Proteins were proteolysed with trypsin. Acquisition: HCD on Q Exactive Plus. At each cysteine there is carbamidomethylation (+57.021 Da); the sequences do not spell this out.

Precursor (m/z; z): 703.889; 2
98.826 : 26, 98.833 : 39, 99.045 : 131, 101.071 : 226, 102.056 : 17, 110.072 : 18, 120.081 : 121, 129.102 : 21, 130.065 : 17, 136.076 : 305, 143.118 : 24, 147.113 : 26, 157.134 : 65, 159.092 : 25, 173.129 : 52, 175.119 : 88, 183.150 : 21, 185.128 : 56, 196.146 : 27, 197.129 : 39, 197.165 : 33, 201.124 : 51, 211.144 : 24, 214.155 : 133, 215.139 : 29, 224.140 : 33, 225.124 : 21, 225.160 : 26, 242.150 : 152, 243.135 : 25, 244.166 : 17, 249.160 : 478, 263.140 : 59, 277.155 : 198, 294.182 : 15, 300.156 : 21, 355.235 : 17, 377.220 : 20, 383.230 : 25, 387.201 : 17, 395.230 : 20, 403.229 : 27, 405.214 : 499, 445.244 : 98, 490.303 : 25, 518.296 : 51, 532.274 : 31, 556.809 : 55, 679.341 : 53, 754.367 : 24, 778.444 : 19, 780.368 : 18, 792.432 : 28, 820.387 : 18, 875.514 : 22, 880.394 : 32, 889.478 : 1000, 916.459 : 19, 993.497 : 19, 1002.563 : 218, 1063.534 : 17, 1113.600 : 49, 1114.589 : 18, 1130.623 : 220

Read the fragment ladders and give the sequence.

For precursor m/z 703.889 and charge 2+: neutral mass 1405.763 Da.

y ions, from the C-terminus, starting at water plus a proton (19.018):
y1 175.119: +156.101 = R
y3 403.229: +228.110 = a gap consistent with D + L/I, or E + V, or M + P
y4 532.274: +129.045 = E
y5 679.341: +147.067 = F
y6 792.432: +113.091 = L/I
y7 889.478: +97.046 = P
y8 1002.563: +113.085 = L/I
y9 1130.623: +128.060 = Q
Last y ion to whole peptide (MH+): 276.15 = a gap consistent with L/I + Y

For the b series, read from the N-terminus and start from a proton (1.007):
b2 277.155: +276.148 = a gap consistent with L/I + Y
b3 405.214: +128.059 = Q
b4 518.296: +113.082 = L/I

That gives [276.148 Da]QLPLFE[228.110 Da]R; these steps do not settle the rest. L = Leu or Ile.

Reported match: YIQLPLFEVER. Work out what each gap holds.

YI accounts for the 276.148 gap (calc. 276.147).
VE accounts for the 228.110 gap (calc. 228.111).
The whole peptide comes to 1405.761 Da, against 1405.763 measured.

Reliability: firm, 99%
Ion assignments: 175.12 = y1, 403.23 = y3, 532.27 = y4, 679.34 = y5, 792.43 = y6, 889.48 = y7, 445.24 = y7++, 1002.56 = y8, 1130.62 = y9, 277.16 = b2, 405.21 = b3, 518.30 = b4, 1113.60 = y9-NH3, 556.81 = y9-H2O++, 387.20 = b3-H2O, 249.16 = a2, 377.22 = a3, 490.30 = a4, 183.15 = internal LP-CO, 211.14 = internal LP, 214.16 = internal IQ-CO, 242.15 = internal IQ, 355.24 = internal IQL, 101.07 = imm(Q), 102.06 = imm(E), 120.08 = imm(F), 136.08 = imm(Y)